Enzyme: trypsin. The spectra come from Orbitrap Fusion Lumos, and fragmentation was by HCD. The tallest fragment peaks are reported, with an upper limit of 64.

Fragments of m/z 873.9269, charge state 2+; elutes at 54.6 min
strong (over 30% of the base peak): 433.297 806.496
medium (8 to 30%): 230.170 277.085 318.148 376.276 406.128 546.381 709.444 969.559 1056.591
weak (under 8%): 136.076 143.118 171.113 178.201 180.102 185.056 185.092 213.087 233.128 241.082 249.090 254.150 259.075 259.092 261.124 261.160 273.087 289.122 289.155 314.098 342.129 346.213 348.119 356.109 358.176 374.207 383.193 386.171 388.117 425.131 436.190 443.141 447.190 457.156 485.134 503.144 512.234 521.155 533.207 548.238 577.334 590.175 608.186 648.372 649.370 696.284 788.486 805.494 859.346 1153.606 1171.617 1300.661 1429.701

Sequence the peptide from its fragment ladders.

Precursor at m/z 873.9269 and 2+, hence neutral mass 1745.839 Da.

y ions in order from the C-terminus, measured from water plus a proton (19.018):
y1 376.276: +357.258 = K(+229.16)
y2 433.297: +57.021 = G
y3 546.381: +113.084 = L/I
y4 709.444: +163.063 = Y
y5 806.496: +97.052 = P
y6 969.559: +163.063 = Y
y7 1056.591: +87.032 = S
y8 1171.617: +115.026 = D
y9 1300.661: +129.044 = E
y10 1429.701: +129.040 = E
Taking the last y ion from MH+ leaves 317.15 = a gap that this step does not resolve

For the b series, read from the N-terminus and start from a proton (1.007):
b2 171.113: +170.106 = a gap, perhaps A + V, or G + L/I
b3 318.148: +147.035 = M(+15.99)
b4 447.190: +129.042 = E

Reading, N- to C-terminus: <170.106>M[Oxidation]EEDSYPYLGK[TMT6plex] (unresolved stretches are given as masses). I and L are not distinguished.

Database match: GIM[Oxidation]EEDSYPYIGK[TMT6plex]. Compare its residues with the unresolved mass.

Gap 170.106 -> GI (170.106)
Its calculated mass is 1745.838 Da, and the precursor gives 1745.839.

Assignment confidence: 0.99
Peak identities: imm Y 136.076, a2 143.118, b2 171.113, whole tag 230.170, int YP-CO 233.128, int EE-H2O 241.082, int M[Oxidation]E-CO 249.090, b3-CH4SO 254.150, int M[Oxidation]E-H2O 259.075, int EE 259.092, int YP 261.124, int M[Oxidation]E 277.085, b3 318.148, int PYI 374.207, y1 376.276, b4-CH4SO 383.193, int M[Oxidation]EE-H2O 388.117, int M[Oxidation]EE 406.128, y2 433.297, b4 447.190, b5-CH4SO 512.234, int M[Oxidation]EED 521.155, y3 546.381, y4 709.444, y5 806.496, y6 969.559, y7 1056.591, y8-H2O 1153.606, y8 1171.617, y9 1300.661, y10 1429.701